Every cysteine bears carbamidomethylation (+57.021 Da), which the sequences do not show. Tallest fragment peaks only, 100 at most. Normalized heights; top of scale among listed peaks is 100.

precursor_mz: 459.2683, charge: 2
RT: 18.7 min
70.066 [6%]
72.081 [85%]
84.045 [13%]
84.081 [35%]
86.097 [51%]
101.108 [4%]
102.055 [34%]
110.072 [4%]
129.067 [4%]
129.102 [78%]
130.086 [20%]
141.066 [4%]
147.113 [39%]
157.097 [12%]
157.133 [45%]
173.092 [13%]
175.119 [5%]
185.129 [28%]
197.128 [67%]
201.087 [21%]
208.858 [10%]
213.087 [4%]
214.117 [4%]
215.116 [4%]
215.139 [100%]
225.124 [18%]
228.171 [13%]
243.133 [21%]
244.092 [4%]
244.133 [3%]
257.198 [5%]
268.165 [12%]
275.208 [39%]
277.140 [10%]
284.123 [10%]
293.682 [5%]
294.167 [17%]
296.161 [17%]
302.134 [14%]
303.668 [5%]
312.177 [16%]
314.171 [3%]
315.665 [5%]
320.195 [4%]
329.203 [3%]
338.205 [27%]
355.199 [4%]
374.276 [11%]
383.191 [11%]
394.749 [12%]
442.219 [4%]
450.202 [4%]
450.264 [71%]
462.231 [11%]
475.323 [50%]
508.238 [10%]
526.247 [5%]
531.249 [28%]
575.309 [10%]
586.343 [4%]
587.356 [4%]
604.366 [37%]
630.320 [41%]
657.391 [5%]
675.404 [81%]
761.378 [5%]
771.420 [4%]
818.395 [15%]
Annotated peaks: none made
Proposed peptides: unassigned
Observed mass: 916.522 Da

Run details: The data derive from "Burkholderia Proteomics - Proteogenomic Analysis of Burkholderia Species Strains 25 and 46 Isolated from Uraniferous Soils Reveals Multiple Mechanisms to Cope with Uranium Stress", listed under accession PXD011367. The sample is from Burkholderia sp. H5.7(2011). Conditions of this sample: strain: SRS-46; genome: SAMN08567954; material: cells; treatment: uranyl nitrate; dose: 1000 µM uranium; time: 1 day; medium: 4 M medium with 0.04% yeast extract. Enzyme used for proteolysis: trypsin. The data come from Q Exactive.